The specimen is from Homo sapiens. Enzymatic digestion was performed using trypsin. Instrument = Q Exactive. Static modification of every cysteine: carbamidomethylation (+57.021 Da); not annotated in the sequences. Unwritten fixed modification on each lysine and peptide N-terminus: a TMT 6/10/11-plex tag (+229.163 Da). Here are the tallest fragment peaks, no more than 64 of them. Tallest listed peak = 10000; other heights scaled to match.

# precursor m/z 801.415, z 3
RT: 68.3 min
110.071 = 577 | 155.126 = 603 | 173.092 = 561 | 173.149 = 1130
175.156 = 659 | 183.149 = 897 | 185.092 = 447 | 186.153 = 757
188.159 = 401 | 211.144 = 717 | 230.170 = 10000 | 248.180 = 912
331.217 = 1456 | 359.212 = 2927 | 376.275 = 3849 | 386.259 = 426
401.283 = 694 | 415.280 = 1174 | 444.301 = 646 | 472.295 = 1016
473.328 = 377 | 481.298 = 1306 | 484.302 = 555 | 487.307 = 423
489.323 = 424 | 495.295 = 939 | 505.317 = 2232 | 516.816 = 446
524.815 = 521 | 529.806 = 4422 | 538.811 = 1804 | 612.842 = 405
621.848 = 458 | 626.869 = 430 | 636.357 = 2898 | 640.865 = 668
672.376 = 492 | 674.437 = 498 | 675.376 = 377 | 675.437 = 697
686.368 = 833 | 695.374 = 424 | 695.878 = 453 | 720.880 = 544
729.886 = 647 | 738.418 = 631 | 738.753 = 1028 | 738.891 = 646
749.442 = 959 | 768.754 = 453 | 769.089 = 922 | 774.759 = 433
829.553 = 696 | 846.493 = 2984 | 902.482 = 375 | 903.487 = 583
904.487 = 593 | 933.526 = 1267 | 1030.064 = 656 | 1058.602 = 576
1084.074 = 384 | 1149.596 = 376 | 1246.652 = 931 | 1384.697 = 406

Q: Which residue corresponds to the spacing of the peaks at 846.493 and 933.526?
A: The distance between the peaks is 87.033, which fits the residue mass of serine (S), 87.032.

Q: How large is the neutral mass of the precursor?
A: The neutral mass is 2401.223 Da, from (m/z − 1.00728) × 3.

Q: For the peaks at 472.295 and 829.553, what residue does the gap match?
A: The observed gap, 357.258, agrees with the residue mass of lysine (K) with a TMT 6/10/11-plex tag, 357.258.

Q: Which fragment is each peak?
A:
- 230.170: cleaved tag
- 529.806: b5-H3PO4++
- 376.275: y1
- 846.493: y5
- 359.212: b1
- 636.357: y3
- 505.317: y2
- 331.217: a1
- 933.526: y6
- 415.280: b3++
- 472.295: b2
- 749.442: y4
- 495.295: b4++
- 1246.652: y9
- 769.089: precursor-H3PO4+++ 13C
- 183.149: PL-CO internal
- 686.368: b8-H3PO4++
- 211.144: PL internal
- 829.553: b3
- 729.886: b9-H3PO4++
- 444.301: a2
- 1058.602: b5-H3PO4
- 621.848: b7-H3PO4++
- 768.754: precursor-H3PO4+++
- 185.092: PS internal
- 487.307: y2-H2O
- 1149.596: y8

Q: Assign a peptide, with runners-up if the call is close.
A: EIKCS[Phospho]PSESPLMEK
Posterior probability: 98%
Close rivals: none found

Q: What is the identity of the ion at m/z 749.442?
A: m/z 749.442: y4, the last 4 residues (LMEK), charge 1+.